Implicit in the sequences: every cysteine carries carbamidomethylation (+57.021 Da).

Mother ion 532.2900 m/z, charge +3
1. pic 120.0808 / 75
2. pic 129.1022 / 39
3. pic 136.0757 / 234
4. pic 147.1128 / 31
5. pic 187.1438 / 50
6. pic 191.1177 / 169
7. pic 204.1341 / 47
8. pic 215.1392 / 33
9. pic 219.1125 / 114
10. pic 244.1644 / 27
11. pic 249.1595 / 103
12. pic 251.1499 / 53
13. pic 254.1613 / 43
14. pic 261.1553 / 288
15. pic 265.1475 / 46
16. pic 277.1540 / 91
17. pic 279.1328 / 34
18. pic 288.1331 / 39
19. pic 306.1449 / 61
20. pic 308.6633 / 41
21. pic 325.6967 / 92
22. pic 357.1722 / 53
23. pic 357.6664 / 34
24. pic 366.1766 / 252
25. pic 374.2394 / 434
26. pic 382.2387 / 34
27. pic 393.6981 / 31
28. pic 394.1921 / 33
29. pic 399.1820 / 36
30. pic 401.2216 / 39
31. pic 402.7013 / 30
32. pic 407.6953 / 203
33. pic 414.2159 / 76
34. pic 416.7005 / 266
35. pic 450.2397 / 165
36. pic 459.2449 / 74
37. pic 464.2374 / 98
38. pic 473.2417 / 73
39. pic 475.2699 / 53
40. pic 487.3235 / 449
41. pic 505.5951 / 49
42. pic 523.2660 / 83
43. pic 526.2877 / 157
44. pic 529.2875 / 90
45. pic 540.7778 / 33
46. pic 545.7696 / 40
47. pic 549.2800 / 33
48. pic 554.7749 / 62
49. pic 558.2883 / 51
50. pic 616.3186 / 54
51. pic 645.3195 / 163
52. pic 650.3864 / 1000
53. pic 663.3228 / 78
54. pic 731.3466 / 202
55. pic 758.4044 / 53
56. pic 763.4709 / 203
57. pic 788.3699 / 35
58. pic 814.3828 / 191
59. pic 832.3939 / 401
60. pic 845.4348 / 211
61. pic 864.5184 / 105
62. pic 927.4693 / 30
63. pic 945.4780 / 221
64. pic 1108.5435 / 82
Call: PRFQSDTLYIIGGK
Match confidence: 99%
Mods: none
Calculated mass: 1593.8515 Da
Precursor error: -2.1 ppm
Bonds covered: 11 of 13
Order not fixed by the main ion series: P1-R2, F3-Q4
Labelled peaks:
1. pic 120.0808 / 75 Imm-F
2. pic 129.1022 / 39 y1-18
3. pic 136.0757 / 234 Imm-Y
4. pic 147.1128 / 31 y1
5. pic 187.1438 / 50 int. TL-28
6. pic 191.1177 / 169 n/a
7. pic 204.1341 / 47 y2
8. pic 215.1392 / 33 int. TL
9. pic 219.1125 / 114 n/a
10. pic 244.1644 / 27 y5^2
11. pic 249.1595 / 103 int. LY-28
12. pic 251.1499 / 53 n/a
13. pic 254.1613 / 43 b2
14. pic 261.1553 / 288 y3
15. pic 265.1475 / 46 b4^2
16. pic 277.1540 / 91 int. LY
17. pic 279.1328 / 34 n/a
18. pic 288.1331 / 39 n/a
19. pic 306.1449 / 61 n/a
20. pic 308.6633 / 41 b5^2
21. pic 325.6967 / 92 y6^2
22. pic 357.1722 / 53 b6-18^2
23. pic 357.6664 / 34 b6-17^2
24. pic 366.1766 / 252 b6^2
25. pic 374.2394 / 434 y4
26. pic 382.2387 / 34 y7^2
27. pic 393.6981 / 31 n/a
28. pic 394.1921 / 33 n/a
29. pic 399.1820 / 36 n/a
30. pic 401.2216 / 39 n/a
31. pic 402.7013 / 30 n/a
32. pic 407.6953 / 203 b7-18^2
33. pic 414.2159 / 76 n/a
34. pic 416.7005 / 266 b7^2
35. pic 450.2397 / 165 n/a
36. pic 459.2449 / 74 n/a
37. pic 464.2374 / 98 b8-18^2
38. pic 473.2417 / 73 b8^2
39. pic 475.2699 / 53 n/a
40. pic 487.3235 / 449 y5
41. pic 505.5951 / 49 n/a
42. pic 523.2660 / 83 n/a
43. pic 526.2877 / 157 p-18^3
44. pic 529.2875 / 90 b4
45. pic 540.7778 / 33 n/a
46. pic 545.7696 / 40 b9-18^2
47. pic 549.2800 / 33 n/a
48. pic 554.7749 / 62 b9^2
49. pic 558.2883 / 51 n/a
50. pic 616.3186 / 54 b5
51. pic 645.3195 / 163 n/a
52. pic 650.3864 / 1000 y6
53. pic 663.3228 / 78 n/a
54. pic 731.3466 / 202 b6
55. pic 758.4044 / 53 n/a
56. pic 763.4709 / 203 y7
57. pic 788.3699 / 35 n/a
58. pic 814.3828 / 191 b7-18
59. pic 832.3939 / 401 b7
60. pic 845.4348 / 211 n/a
61. pic 864.5184 / 105 y8
62. pic 927.4693 / 30 b8-18
63. pic 945.4780 / 221 b8
64. pic 1108.5435 / 82 b9

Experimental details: Conditions of this sample: run type: standard. These are HCD spectra. These are synthetic peptides, not a digest.